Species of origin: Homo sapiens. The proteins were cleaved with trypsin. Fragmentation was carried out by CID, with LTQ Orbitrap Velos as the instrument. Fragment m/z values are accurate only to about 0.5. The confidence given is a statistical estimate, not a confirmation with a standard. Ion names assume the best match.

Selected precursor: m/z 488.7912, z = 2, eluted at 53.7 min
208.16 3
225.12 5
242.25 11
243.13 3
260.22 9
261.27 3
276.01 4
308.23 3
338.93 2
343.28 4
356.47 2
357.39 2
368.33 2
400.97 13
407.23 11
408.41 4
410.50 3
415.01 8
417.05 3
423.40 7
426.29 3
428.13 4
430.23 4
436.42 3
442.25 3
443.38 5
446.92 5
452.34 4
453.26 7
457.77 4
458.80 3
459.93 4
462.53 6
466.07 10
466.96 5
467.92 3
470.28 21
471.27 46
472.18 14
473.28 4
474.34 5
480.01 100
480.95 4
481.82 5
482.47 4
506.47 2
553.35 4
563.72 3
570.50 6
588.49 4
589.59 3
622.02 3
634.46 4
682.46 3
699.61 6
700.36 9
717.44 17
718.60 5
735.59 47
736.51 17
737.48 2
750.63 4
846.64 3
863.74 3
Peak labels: {"260.22": "y_2+ +KL", "407.23": "y_3+ +F", "506.47": "y_4+ +V", "634.46": "y_5+ +Q", "735.59": "y_6+ +T", "242.25": "b_2+ +LQ", "343.28": "b_3+ +T", "471.27": "b_4+ +Q", "570.50": "b_5+ +V", "717.44": "b_6+ +F", "225.12": "b_2-NH3+", "453.26": "b_4-H2O+", "553.35": "b_5-NH3+", "700.36": "b_6-NH3+", "480.01": "parent-H2O++", "408.41": "y_3+ M+1", "472.18": "b_4+ M+1", "736.51": "y_6+ M+1"}
Interpretation: LQTQVFKL
Confidence: 99%
Error: -7.6 ppm | Matched intensity: 60% | Cleavages seen: 5 of 7 | Source protein: Small ribosomal subunit protein uS4 (RPS9, P46781) | Neutral mass: 975.568 Da | Order taken from the database: L1-Q2, K7-L8